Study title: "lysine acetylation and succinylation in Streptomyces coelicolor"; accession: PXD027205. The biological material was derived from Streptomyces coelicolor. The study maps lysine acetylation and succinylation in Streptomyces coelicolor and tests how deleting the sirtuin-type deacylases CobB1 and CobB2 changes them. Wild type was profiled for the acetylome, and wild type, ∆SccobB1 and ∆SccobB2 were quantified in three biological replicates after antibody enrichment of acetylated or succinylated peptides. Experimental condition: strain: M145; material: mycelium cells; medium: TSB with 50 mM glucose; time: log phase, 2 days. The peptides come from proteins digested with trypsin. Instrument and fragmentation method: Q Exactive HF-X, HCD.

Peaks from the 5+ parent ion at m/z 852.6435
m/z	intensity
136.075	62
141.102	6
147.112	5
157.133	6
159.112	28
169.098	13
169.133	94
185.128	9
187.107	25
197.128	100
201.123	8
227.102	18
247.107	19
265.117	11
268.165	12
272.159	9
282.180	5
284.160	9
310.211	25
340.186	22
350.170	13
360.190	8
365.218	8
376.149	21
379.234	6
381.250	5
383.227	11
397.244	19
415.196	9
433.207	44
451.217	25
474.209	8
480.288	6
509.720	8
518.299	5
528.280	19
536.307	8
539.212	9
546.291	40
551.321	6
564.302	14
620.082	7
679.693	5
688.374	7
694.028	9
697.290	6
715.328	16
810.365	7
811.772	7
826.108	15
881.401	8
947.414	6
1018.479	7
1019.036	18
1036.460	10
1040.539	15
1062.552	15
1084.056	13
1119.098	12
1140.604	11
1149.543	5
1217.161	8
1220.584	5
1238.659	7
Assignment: SVYTLPELPYDYSALAPVISPEIIELHHDK[Carbamyl]HHAAYVK
Match probability: 0.25
Measured neutral mass: 4258.181 Da
Assigned peaks: [(136.075, "immonium Y"), (147.112, "y1+"), (159.112, "a2+"), (169.098, "b2-H2O+"), (187.107, "b2+"), (268.165, "int(APV)"), (272.159, "int(SAL)"), (282.180, "int(LAP)"), (310.211, "int(PVI)"), (340.186, "int(LPE)"), (350.170, "b3+"), (376.149, "int(PYD)"), (381.250, "int(LAPV)"), (397.244, "int(PVIS)"), (433.207, "b4-H2O+"), (451.217, "b4+"), (480.288, "y4+"), (536.307, "a5+"), (539.212, "int(PYDY)"), (546.291, "b5-H2O+"), (551.321, "y5+"), (564.302, "b5+"), (688.374, "y6+"), (694.028, "y17+++"), (715.328, "int(PELPYD)"), (826.108, "y21+++"), (1040.539, "y17++"), (1084.056, "y18++"), (1140.604, "y19++"), (1238.659, "y21++")]